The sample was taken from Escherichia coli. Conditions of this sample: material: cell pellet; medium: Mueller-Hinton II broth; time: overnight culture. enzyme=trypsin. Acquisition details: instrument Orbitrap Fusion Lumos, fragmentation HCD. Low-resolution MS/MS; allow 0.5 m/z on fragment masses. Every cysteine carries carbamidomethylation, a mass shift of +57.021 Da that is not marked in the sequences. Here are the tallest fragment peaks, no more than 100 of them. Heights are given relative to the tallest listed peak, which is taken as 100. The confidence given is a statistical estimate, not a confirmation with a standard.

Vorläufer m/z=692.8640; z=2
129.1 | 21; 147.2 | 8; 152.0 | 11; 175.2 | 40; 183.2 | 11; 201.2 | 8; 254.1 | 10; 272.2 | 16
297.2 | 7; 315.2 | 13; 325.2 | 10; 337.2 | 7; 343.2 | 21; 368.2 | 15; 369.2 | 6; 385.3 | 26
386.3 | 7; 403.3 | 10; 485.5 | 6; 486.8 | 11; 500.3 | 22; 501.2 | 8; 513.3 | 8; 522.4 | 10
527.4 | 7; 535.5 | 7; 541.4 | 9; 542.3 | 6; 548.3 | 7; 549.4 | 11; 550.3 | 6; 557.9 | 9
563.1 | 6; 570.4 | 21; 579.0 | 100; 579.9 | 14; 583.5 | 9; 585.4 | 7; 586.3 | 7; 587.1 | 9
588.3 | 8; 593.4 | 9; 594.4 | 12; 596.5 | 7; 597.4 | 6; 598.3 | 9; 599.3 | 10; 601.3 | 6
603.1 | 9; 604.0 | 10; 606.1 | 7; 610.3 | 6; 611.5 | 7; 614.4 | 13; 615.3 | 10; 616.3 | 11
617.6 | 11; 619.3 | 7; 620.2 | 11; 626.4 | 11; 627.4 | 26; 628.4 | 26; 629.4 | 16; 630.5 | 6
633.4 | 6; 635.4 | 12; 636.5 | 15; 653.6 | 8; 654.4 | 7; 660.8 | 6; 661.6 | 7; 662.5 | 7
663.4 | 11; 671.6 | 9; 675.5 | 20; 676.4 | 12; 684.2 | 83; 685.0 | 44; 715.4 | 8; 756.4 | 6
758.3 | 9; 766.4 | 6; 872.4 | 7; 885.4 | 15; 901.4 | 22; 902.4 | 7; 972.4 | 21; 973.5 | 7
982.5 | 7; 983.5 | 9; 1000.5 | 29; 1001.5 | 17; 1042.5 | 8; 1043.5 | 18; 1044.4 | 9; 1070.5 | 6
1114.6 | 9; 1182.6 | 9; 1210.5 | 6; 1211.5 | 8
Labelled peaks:
y9++ 579.0
p-H2O++ 684.2
y1 175.2
y8 or b8 1000.5
y3 or b3 385.3
y5 627.4
b4 500.3
y7 885.4
y10++ 636.5
b3-NH3 or y3-NH3 368.2
a10 1182.6
b6 758.3
y8-NH3 or b8-NH3 983.5
b4 13C 501.2
a2 201.2
y4 513.3
b7 872.4
b10 1210.5
y6 756.4
y5-NH3 610.3
Sequences that fit:
1. IDRDEENKPIR, probability 99%
Modified residues: none
Backbone bonds with an ion: 7 of 10
Organism: Escherichia coli
Order not shown by the fragments: R3-D4, K8-I10